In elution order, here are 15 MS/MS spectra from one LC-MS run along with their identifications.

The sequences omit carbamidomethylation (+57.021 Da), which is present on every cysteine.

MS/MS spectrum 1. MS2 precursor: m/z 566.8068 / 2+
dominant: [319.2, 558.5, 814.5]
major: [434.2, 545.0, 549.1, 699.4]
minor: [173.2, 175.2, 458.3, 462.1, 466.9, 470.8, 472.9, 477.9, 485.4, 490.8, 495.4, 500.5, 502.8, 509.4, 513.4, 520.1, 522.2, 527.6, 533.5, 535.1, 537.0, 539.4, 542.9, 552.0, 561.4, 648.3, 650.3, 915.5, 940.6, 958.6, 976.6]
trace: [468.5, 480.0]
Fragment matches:
a(2): 173.2
y(1): 175.2
y(3): 319.2
y(4): 434.2
y(8)(2+): 466.9
b(4)-17: 468.5
b(4): 485.4
y(5): 549.1
y(6): 648.3
b(6): 699.4
b(7): 814.5
y(8)-17: 915.5
b(9)-18: 940.6
b(9): 958.6
Sequences that fit: {"TVKRVDDGSR": "99%"}
PTMs: none
Matched intensity: 55%
Bonds covered: 6 of 9
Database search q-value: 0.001

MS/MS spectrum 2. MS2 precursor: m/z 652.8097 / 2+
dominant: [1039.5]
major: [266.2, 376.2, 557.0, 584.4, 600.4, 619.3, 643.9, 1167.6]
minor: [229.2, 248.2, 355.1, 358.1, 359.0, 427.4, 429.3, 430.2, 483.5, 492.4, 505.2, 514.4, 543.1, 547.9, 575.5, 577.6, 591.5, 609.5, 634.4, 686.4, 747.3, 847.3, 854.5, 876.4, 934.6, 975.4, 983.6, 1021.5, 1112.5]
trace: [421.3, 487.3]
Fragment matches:
b(2)-18: 248.2
b(2): 266.2
b(3): 429.3
b(8)(2+): 492.4
b(9)-18(2+): 547.9
b(9)(2+): 557.0
y(10)-18(2+): 575.5
y(10)(2+): 584.4
b(10)-18(2+): 591.5
b(10)(2+): 600.4
y(6): 619.3
parent-18(2+): 643.9
b(5): 686.4
y(7): 747.3
b(7): 854.5
y(8): 876.4
b(8): 983.6
y(9)-18: 1021.5
y(9): 1039.5
b(9): 1112.5
y(10): 1167.6
Sequences that fit: {"HKYEKPAEESS": "99%"}
PTMs: none
Matched intensity: 79%
Bonds covered: 9 of 10
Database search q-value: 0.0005

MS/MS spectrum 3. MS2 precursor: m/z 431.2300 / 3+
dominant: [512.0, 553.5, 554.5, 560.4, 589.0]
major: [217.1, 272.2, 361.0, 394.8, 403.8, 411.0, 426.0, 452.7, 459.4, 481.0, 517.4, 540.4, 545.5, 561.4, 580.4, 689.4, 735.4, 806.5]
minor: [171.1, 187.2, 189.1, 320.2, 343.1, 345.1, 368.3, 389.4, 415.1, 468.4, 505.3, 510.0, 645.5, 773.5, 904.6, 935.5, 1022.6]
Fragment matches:
b(2): 171.1
y(7)(2+): 368.3
y(8)-18(2+): 394.8
y(8)(2+): 403.8
y(9)-18(2+): 459.4
y(9)(2+) or b(5)-18: 468.4
y(10)(2+): 512.0
y(7): 735.4
y(8): 806.5
y(9): 935.5
y(10): 1022.6
Sequences that fit: {"GLVSEAGGTHHVK": "90%"}
PTMs: none
Matched intensity: 26%
Bonds covered: 5 of 12
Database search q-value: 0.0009

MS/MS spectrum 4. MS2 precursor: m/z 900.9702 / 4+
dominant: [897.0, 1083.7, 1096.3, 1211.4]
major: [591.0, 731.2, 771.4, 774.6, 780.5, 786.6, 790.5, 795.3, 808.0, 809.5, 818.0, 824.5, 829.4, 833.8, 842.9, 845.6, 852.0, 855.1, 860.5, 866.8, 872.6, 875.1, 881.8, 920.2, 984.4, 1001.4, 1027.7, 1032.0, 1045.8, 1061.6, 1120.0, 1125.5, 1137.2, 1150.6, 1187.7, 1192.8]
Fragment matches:
y(11)(2+): 591.0
b(13)(2+): 774.6
y(7): 786.6
b(21)(3+): 808.0
b(14)(2+) or y(22)(3+): 818.0
y(17)(2+): 920.2
y(18)(2+): 984.4
y(27)(3+) or b(27)(3+): 1001.4
y(19)(2+): 1027.7
y(10): 1083.7
y(20)(2+): 1096.3
y(30)(3+): 1125.5
b(10): 1150.6
b(21)(2+): 1211.4
Sequences that fit: {"VQTDRPIPENPYHSKPRPPPNPPAEGELKPSR": "90%"}
PTMs: none
Matched intensity: 42%
Bonds covered: 9 of 31
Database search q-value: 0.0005

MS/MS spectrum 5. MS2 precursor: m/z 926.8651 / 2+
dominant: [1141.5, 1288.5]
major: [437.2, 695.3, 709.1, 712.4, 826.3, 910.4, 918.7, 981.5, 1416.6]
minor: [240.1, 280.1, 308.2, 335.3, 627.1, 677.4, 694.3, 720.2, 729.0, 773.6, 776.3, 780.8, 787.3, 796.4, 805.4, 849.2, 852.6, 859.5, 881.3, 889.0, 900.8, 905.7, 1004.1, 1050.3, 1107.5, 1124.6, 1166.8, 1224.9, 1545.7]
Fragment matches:
a(2): 280.1
b(2): 308.2
y(2): 335.3
b(3): 437.2
y(5)-18: 677.4
b(5)-18: 694.3
y(5) or b(5)-17: 695.3
y(11)(2+): 709.1
b(5): 712.4
y(12)(2+): 773.6
y(6): 796.4
y(7): 910.4
y(8): 981.5
y(9): 1141.5
y(10): 1288.5
y(11): 1416.6
y(12): 1545.7
Sequences that fit: {"CFEKFCANTCAECR": "99%"}
PTMs: only the fixed ones
Matched intensity: 63%
Bonds covered: 8 of 13
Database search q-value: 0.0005

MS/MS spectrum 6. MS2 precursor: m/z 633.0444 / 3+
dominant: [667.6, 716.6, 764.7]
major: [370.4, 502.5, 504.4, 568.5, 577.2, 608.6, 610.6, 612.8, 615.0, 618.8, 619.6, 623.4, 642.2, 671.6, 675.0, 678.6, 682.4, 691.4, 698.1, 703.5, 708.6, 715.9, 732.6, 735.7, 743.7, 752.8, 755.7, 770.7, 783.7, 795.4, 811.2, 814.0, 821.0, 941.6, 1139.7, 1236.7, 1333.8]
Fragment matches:
b(3): 370.4
y(11)(2+): 618.8
y(12)(2+): 667.6
y(13)(2+): 715.9
y(14)(2+): 764.7
y(15)(2+): 821.0
y(8): 941.6
y(10): 1139.7
y(11): 1236.7
y(12): 1333.8
Sequences that fit: {"KQLPPPPPTPKEEVVLK": "99%"}
PTMs: none
Matched intensity: 32%
Bonds covered: 7 of 16
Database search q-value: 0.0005

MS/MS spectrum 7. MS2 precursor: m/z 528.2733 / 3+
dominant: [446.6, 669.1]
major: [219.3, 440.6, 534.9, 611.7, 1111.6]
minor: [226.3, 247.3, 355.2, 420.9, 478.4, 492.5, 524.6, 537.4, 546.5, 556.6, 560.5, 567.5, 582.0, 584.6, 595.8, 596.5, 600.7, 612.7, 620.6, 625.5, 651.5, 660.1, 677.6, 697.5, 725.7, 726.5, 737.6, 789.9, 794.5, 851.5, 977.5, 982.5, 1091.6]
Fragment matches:
a(2): 219.3
b(2): 247.3
y(12)(3+): 446.6
y(10)(2+): 556.6
y(5): 560.5
y(11)(2+): 620.6
y(12)-18(2+): 660.1
y(12)(2+): 669.1
y(6): 697.5
y(7): 794.5
y(8): 851.5
y(9): 982.5
y(10): 1111.6
Sequences that fit: {"FVPQEMGPHTVNVK": "99%"}
PTMs: none
Matched intensity: 58%
Bonds covered: 8 of 13
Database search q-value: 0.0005

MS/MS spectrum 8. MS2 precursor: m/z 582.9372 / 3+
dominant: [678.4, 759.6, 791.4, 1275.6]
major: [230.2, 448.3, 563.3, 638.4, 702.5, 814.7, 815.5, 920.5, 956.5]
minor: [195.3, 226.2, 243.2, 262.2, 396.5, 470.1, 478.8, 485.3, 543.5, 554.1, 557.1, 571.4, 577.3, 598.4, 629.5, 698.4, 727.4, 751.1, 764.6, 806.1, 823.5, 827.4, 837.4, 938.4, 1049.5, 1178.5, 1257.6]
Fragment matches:
b(2): 230.2
y(2): 262.2
y(6)(2+): 396.5
y(3): 448.3
b(8)(2+): 478.8
y(4): 563.3
parent-18(3+): 577.3
y(10)-18(2+): 629.5
y(10)(2+): 638.4
y(5): 678.4
b(6): 698.4
y(11)(2+): 702.5
y(12)(2+): 759.6
y(6): 791.4
y(13)(2+): 823.5
b(7): 827.4
y(7): 920.5
b(8): 956.5
y(8): 1049.5
y(9): 1178.5
y(10)-18: 1257.6
y(10): 1275.6
Sequences that fit: {"TQNKPEEELDDWSR": "99%"}
PTMs: none
Matched intensity: 74%
Bonds covered: 12 of 13
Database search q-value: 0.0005

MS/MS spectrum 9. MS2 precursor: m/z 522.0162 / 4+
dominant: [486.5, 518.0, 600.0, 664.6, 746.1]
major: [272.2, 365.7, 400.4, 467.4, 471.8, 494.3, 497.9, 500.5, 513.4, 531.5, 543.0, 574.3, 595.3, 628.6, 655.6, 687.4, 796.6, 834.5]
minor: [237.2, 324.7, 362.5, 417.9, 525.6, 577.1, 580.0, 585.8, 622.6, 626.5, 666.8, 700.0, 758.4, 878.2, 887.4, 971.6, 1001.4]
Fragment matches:
y(2): 272.2
y(8)(3+): 324.7
y(9)(3+): 362.5
y(3) or y(10)(3+): 400.4
y(7)(2+) or b(10)(3+): 417.9
y(8)(2+): 486.5
b(4): 494.3
y(12)(3+): 497.9
y(13)(3+): 531.5
y(9)(2+): 543.0
y(5): 574.3
y(14)(3+): 585.8
b(5): 595.3
y(10)(2+): 600.0
b(10)(2+): 626.5
y(15)(3+): 628.6
y(11)-18(2+): 655.6
y(11)(2+): 664.6
y(16)(3+): 666.8
y(6): 687.4
b(11)(2+): 700.0
y(12)(2+): 746.1
b(6): 758.4
y(13)(2+): 796.6
y(7): 834.5
y(14)(2+): 878.2
b(7): 887.4
y(8): 971.6
b(8): 1001.4
Sequences that fit: {"SDKYTYENLHFLSSKPR": "99%"}
PTMs: none
Matched intensity: 72%
Bonds covered: 13 of 16
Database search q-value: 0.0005

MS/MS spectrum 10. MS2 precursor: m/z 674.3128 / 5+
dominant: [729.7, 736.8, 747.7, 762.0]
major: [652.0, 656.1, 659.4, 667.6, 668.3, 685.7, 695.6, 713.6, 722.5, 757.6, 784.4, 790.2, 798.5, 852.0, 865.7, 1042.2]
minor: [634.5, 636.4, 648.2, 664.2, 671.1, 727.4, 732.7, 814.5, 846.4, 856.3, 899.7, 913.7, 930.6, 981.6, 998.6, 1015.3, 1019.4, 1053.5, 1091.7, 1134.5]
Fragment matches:
y(10)(2+): 729.7
b(8)-17: 798.5
y(6): 856.3
y(15)(2+): 998.6
y(7): 1019.4
y(16)(2+): 1042.2
y(17)(2+): 1091.7
y(8): 1134.5
Sequences that fit: {"NPITGFGKGTNVVSHEGQSWHDYCFNCKK": "90%"}
PTMs: only the fixed ones
Matched intensity: 18%
Bonds covered: 7 of 28
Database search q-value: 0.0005

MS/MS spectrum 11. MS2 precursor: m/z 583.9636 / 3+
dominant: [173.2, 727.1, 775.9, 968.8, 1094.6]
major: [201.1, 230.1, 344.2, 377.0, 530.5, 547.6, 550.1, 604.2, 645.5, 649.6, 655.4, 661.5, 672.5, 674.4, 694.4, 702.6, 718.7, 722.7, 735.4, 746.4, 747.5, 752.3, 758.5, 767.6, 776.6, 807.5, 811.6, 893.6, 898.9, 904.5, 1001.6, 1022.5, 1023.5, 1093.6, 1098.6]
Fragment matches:
a(2): 173.2
b(2): 201.1
y(4): 530.5
y(9)(2+): 547.6
y(10)(2+): 604.2
y(5): 645.5
y(12)(2+): 718.7
y(6): 746.4
y(13)(2+): 775.9
y(7): 893.6
y(8): 1022.5
y(8) 13C: 1023.5
y(9): 1093.6
Sequences that fit: {"SINDNIAEFTDVQKR": "99%"}
PTMs: none
Matched intensity: 39%
Bonds covered: 9 of 14
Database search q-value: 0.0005

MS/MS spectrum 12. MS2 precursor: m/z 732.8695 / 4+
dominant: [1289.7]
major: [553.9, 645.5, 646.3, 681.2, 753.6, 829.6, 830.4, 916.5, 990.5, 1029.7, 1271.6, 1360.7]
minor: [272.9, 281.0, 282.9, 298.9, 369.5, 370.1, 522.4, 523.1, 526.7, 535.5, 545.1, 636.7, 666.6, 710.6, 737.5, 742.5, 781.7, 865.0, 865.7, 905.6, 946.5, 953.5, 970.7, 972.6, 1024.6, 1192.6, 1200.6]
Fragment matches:
y(4): 522.4
b(10)-18(2+): 535.5
b(12)(2+): 636.7
y(11)(2+): 645.5
y(6): 666.6
y(12)(2+) or y(19)(3+): 681.2
y(13)(2+): 737.5
y(7): 753.6
y(15)(2+): 829.6
y(16)(2+): 865.0
y(8): 916.5
b(9)-18: 972.6
b(9): 990.5
y(9): 1029.7
y(10): 1192.6
b(11): 1200.6
b(12): 1271.6
y(11): 1289.7
y(12): 1360.7
Sequences that fit: {"CSAEDKPTTPIAPSLAPYLYSGSHLPR": "90%"}
PTMs: only the fixed ones
Matched intensity: 64%
Bonds covered: 12 of 26
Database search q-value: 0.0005

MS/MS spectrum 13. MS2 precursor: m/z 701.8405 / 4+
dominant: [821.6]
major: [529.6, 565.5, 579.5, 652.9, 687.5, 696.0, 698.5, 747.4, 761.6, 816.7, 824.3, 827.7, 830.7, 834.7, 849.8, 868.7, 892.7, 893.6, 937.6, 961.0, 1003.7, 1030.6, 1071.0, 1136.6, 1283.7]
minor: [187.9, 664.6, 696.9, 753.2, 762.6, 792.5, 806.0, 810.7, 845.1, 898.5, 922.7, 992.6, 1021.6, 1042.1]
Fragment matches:
b(11)(2+): 529.6
y(5): 664.6
b(14)(2+): 696.0
b(15)(2+): 761.6
y(6): 792.5
b(17)(2+): 892.7
y(15)-18(2+): 922.7
y(8)-18: 1003.7
y(8): 1021.6
b(20)(2+): 1071.0
y(9): 1136.6
y(10): 1283.7
Sequences that fit: {"RRAAAEGGSSNVFSMFDQTQIQEFK": "90%"}
PTMs: none
Matched intensity: 28%
Bonds covered: 7 of 24
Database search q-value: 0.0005

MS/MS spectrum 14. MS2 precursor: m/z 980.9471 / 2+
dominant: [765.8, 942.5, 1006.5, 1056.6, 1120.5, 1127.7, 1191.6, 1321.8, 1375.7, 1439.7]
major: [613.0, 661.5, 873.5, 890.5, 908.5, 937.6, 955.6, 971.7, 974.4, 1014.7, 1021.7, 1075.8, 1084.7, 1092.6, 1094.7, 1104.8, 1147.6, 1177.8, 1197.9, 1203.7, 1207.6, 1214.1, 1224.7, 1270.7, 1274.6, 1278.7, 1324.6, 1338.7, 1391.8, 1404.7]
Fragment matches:
b(9)-18: 937.6
b(9): 955.6
y(9): 1006.5
y(10): 1120.5
y(11): 1191.6
y(12): 1338.7
y(13): 1439.7
Sequences that fit: {"GFGFITFANPENASDAM[Oxidation]R": "90%"}
PTMs: oxidation on M17
Matched intensity: 23%
Bonds covered: 5 of 17
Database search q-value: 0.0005

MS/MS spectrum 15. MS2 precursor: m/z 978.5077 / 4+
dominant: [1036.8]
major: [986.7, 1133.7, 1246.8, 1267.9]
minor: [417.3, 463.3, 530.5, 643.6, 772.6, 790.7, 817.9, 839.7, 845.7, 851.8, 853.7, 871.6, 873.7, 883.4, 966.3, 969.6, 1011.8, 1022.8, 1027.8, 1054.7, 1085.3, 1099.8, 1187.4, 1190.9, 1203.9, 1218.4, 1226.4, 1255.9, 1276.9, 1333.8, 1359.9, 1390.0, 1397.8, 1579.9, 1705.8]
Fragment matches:
y(3): 417.3
y(4): 530.5
y(5): 643.6
y(6): 772.6
b(24)(3+): 817.9
y(7): 871.6
y(8)-17: 969.6
y(8): 986.7
b(20)(2+): 1036.8
b(21)(2+): 1085.3
y(9): 1133.7
b(23)(2+): 1190.9
b(24)(2+): 1226.4
y(10): 1246.8
b(25)-18(2+): 1267.9
b(25)(2+): 1276.9
y(11): 1359.9
b(27)(2+): 1390.0
b(16): 1705.8
Sequences that fit: {"AKLTCTPDMAYGTTGHPGVIPPNATLIFDVELLRIE": "90%"}
PTMs: only the fixed ones
Matched intensity: 69%
Bonds covered: 14 of 35
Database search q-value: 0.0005

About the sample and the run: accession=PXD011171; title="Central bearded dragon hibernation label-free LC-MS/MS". The sample is from Pogona vitticeps. The enzyme used for digestion was trypsin. Spectrometer: Orbitrap Fusion Lumos. Fragment tolerance: 0.5 m/z.